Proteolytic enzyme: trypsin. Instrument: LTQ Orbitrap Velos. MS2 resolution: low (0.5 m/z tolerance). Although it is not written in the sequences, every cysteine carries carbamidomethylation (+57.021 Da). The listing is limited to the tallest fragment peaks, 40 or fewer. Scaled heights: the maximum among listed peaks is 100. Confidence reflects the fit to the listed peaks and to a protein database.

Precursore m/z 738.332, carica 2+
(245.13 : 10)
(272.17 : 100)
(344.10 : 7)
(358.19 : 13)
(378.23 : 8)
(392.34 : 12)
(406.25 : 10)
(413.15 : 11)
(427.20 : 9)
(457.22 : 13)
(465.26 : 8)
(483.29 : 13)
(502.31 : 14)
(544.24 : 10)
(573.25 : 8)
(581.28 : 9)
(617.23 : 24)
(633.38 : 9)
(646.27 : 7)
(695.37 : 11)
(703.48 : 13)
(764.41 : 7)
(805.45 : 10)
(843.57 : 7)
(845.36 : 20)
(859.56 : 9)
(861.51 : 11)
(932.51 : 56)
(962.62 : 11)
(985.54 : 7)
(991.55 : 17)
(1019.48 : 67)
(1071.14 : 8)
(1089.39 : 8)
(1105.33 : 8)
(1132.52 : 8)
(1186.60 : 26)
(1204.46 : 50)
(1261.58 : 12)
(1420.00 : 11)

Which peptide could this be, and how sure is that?
VDELSSDIDDDPR
ID confidence: secure, 99%

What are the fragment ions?
272.17 [y2]; 344.10 [b3]; 457.22 [b4]; 502.31 [y4]; 544.24 [b5]; 617.23 [y5]; 845.36 [y7]; 932.51 [y8]; 1019.48 [y9]; 1089.39 [b10]; 1132.52 [y10]; 1204.46 [b11]; 1261.58 [y11]

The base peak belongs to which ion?
m/z 272.17, ion y2, the last 2 residues (PR), charge 1+.

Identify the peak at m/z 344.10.
m/z 344.10 is identified as b3, representing the first 3 residues (VDE), charge 1+.

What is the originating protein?
aspartate carbamoyltransferase (CGC21_25090, A0A504XR61), residues 680 to 692; it is shared, with other genes numbering 1.

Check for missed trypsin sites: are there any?
None present.